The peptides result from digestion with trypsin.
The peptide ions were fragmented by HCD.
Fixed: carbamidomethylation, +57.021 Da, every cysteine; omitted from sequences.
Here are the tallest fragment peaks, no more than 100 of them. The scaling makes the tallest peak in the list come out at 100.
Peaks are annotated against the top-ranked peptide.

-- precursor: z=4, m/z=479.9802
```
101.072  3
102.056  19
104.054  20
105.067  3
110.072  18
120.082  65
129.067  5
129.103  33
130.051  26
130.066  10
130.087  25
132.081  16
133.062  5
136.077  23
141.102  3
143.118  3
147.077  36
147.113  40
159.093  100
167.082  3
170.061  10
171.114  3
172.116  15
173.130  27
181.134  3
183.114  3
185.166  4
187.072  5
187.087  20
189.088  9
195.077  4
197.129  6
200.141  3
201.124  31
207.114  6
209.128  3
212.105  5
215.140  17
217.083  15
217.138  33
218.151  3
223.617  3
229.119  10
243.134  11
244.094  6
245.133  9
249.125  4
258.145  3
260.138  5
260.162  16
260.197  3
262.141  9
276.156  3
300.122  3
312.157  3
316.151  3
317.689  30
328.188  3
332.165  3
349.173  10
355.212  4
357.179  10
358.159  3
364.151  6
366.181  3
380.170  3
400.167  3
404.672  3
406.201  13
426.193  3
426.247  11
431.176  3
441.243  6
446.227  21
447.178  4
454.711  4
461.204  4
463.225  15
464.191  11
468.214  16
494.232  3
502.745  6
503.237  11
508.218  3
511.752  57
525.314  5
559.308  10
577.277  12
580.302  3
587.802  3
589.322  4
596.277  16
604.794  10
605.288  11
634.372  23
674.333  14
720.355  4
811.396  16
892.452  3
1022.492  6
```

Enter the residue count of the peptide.
16 residues in total.

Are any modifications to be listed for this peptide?
No.

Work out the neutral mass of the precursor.
1915.892 Da = 4 × (m/z − 1.00728).

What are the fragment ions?
147.113 (y1) | 262.141 (y2) | 349.173 (y3) | 446.227 (y4) | 223.617 (y4^2) | 559.308 (y5) | 674.333 (y6) | 811.396 (y7) | 406.201 (y7^2) | 463.225 (y8^2) | 1022.492 (y9) | 511.752 (y9^2) | 604.794 (y10^2) | 245.133 (b2) | 332.165 (b3) | 461.204 (b4) | 129.103 (y1-H2O) | 130.087 (y1-NH3) | 454.711 (y8-NH3^2) | 502.745 (y9-H2O^2) | 503.237 (y9-NH3^2) | 596.277 (y10-NH3^2) | 217.138 (a2) | 173.130 (int. IS-CO) | 183.114 (int. IS-H2O) | 189.088 (int. SE-CO) | 201.124 (int. IS) | 212.105 (int. PN) | 217.083 (int. SE) | 229.119 (int. DL) | 249.125 (int. FT) | 300.122 (int. PSD) | 364.151 (int. SEF) | 366.181 (int. HDL) | 464.191 (int. PNHD) | 577.277 (int. PNHDL) | 102.056 (immonium E) | 104.054 (immonium M) | 110.072 (immonium H) | 120.082 (immonium F) | 159.093 (immonium W)

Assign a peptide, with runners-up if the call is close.
MISEFTWPNHDLPSDK (confident)

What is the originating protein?
Unconventional myosin-Id (MYO1D, O94832), residues 641 to 656.

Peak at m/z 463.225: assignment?
The peak at m/z 463.225 belongs to y8^2, i.e. the last 8 residues (NHDLPSDK), charge 2+.

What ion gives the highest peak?
m/z 159.093, ion immonium W, the immonium ion of tryptophan.